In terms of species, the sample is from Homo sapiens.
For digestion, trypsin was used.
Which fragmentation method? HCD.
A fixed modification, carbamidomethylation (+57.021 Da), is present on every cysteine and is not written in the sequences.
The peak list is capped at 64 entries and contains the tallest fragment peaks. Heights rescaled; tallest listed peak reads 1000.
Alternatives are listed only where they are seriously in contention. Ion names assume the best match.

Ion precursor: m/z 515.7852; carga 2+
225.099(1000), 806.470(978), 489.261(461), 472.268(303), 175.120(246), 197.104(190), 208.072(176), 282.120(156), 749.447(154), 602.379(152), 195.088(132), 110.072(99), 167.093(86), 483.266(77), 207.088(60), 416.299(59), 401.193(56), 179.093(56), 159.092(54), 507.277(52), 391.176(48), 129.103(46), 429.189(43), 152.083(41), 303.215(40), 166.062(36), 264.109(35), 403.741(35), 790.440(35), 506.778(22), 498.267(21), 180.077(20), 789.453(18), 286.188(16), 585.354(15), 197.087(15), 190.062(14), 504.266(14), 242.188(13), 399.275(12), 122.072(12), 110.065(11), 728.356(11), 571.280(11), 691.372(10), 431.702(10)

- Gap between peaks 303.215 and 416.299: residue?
  It works out to 113.084, which fits leucine or isoleucine (L/I) (residue mass 113.084).

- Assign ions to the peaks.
  110.072 (H immonium), 159.092 (W immonium), 167.093 (HG-CO internal), 175.120 (y1), 195.088 (HG internal), 197.104 (a2), 207.088 (b2-H2O), 225.099 (b2), 242.188 (LK internal), 264.109 (b3-H2O), 282.120 (b3), 286.188 (y2-NH3), 303.215 (y2), 391.176 (GFW internal), 399.275 (y3-NH3), 401.193 (a4), 403.741 (y6++), 416.299 (y3), 429.189 (b4), 472.268 (y7++), 504.266 (GFWL internal), 506.778 (prec-H2O++), 585.354 (y4-NH3), 602.379 (y4), 728.356 (b6), 749.447 (y5), 806.470 (y6)

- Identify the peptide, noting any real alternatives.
    SHGFWLKR (high, 99%)

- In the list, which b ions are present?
  b2, b3, b4 and b6.

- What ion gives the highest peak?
  The peak at m/z 225.099 is the ion b2, which here means the first 2 residues (SH), charge 1+.

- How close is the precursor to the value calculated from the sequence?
  m/z calculated: 515.7827. Resulting error: +4.9 ppm.